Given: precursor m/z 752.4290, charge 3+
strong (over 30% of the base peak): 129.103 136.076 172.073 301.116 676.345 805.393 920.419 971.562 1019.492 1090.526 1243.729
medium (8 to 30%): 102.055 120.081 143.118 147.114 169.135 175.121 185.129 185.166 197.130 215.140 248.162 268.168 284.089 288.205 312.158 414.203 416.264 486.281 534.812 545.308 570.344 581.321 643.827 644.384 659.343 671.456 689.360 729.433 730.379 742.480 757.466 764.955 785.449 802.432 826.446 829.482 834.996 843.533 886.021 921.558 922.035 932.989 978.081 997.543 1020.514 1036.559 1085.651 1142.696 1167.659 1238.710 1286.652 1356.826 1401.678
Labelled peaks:
  102.055 imm. E
  129.103 y1-H2O
  147.114 y1
  172.073 b2
  248.162 y2
  268.168 internal-APV
  284.089 b3-NH3
  301.116 b3
  414.203 b4
  534.812 y10-NH3++
  671.456 y6
  729.433 y14++
  742.480 y7
  764.955 y15++
  829.482 y16++
  843.533 y8
  886.021 y17++
  978.081 y19++
  1085.651 y10
  1142.696 y11
  1243.729 y12
  1356.826 y13
Candidates:
  NGELALEATLTGIETAPVKVTK	very high
Error: +10.3 ppm
Share of listed intensity explained: 36%
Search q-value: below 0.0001
Protein match: Universal stress protein (DEACI_0687, A0A8S0W1W5)
Taxon: Acididesulfobacillus acetoxydans
Precursor neutral mass: 2254.265 Da
Order not fixed by the main ion series: N1-G2, I13-E14, P17-V20
Probable second peptide in the scan: IKAPAYIVDPVAVDEMEAVAR, 3+, precursor 753.07. Ions: y1 175.121, y4 416.264, y5 545.308, b6 644.384, y6 676.345, b7 757.466, y7 805.393, y8 920.419, b9 971.562, y9 1019.492, y10 1090.526, y12 1286.652, y13 1401.678

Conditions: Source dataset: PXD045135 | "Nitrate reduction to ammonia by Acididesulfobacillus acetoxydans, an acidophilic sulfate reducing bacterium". Source species: Acididesulfobacillus acetoxydans. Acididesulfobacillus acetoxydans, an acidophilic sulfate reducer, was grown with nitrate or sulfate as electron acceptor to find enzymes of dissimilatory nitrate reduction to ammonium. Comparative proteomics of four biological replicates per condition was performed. Conditions of this sample: strain: DSM 29876; material: cells; medium: anoxic basal medium with glycerol and yeast extract; time: mid-exponential phase; treatment: nitrate as electron acceptor (20 mM nitrate). Digestion enzyme: trypsin. Fragmentation was carried out by HCD, with Orbitrap Exploris 480 as the instrument.